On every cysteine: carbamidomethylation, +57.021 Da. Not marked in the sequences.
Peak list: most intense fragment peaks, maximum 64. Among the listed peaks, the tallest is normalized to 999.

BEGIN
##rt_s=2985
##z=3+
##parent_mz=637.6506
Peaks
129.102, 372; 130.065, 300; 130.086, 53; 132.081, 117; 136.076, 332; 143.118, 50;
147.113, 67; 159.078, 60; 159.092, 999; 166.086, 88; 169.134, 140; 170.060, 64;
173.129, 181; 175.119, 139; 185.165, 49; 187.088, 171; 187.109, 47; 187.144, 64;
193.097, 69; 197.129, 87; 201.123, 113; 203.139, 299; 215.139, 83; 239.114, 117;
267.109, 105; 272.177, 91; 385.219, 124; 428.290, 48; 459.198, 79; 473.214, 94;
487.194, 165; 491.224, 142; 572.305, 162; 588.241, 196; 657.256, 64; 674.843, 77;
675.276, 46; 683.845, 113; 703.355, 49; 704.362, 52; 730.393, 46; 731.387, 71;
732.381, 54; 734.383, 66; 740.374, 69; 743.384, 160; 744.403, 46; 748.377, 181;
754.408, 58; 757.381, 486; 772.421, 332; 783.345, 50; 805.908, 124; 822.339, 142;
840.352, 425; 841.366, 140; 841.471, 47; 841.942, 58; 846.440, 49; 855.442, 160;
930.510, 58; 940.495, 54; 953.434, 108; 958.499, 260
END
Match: SLKVESGAWIGYEHTSF
Conf.: 0.99
Modifications: none
Formula: C88H127N21O27
Theoretical neutral mass: 1909.9210 Da
Precursor mass error: +4.7 ppm
Intensity explained: 40%
Neutral mass: 1909.930 Da
Termini: one end was not made by the enzyme
Interpreted peaks: 136.08: imm(Y); 159.09: imm(W); 166.09: y1; 173.13: a2; 201.12: b2; 428.29: b4; 473.21: y4-H2O; 487.19: int GYEH; 491.22: y4; 754.41: b8-H2O; 772.42: b8; 822.34: y7-H2O; 840.35: y7; 930.51: a9; 940.50: b9-H2O; 953.43: y8; 958.50: b9

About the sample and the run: The biological material was derived from Homo sapiens. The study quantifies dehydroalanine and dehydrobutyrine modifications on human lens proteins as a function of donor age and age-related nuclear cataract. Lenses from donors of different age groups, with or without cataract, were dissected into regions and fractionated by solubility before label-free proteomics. Sample conditions: material: lens fiber cells; extract: urea-insoluble fraction; lens region: inner nucleus. Proteolysis: trypsin. Tandem mass spectra were obtained on Q Exactive by means of HCD fragmentation.